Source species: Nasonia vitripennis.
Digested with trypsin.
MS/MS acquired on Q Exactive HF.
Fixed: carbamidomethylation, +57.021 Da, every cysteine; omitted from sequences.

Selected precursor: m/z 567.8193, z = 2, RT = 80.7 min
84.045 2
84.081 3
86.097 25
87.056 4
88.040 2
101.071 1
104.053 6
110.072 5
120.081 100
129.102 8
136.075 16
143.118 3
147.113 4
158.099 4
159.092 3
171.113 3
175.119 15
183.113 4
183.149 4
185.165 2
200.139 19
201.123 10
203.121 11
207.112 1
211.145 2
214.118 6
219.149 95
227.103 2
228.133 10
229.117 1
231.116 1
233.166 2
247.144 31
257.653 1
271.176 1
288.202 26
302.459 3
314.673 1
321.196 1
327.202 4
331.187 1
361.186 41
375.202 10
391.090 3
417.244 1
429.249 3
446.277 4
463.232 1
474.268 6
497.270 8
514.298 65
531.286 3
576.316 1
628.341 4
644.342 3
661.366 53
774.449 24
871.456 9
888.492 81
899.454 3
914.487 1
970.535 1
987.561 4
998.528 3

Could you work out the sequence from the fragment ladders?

From precursor m/z 567.8193 and charge 2+, the neutral mass comes to 1133.624 Da.

y series, read from the C-terminus, starting from water plus a proton (19.018):
y1 175.119: +156.101 = R
y2 288.202: +113.083 = L/I
y3 417.244: +129.042 = E
y4 514.298: +97.054 = P
y5 661.366: +147.068 = F
y6 774.449: +113.083 = L/I
y7 888.492: +114.043 = N
y8 987.561: +99.069 = V
From the final y ion to the full peptide (MH+): 147.07 = F

We read the b series from the N-terminus, starting from a proton (1.007):
b2 247.144: +246.137 = perhaps F + V (order unknown)
b3 361.186: +114.042 = N
b4 474.268: +113.082 = L/I

Matched peptide: FVNLFPEIR. Calculated mass: 1133.623 Da. Telling L from I takes more than these masses.

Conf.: 99%
Fragment assignments: y1+ (175.12); y2+ (288.20); y3+ (417.24); y4+ (514.30); y4++ (257.65); y5+ (661.37); y5++ (331.19); y6+ (774.45); y7+ (888.49); y8+ (987.56); b2+ (247.14); b3+ (361.19); b4+ (474.27); y2-NH3+ (271.18); y4-NH3+ (497.27); y5-NH3+ (644.34); y8-NH3+ (970.54); a2+ (219.15); a4+ (446.28); internal NL-CO (200.14); internal VN (214.12); internal PE (227.10); internal NL (228.13); internal VNL (327.20); internal NLF (375.20); imm E-H2O (84.05); imm L/I (86.10); imm N (87.06); imm F (120.08)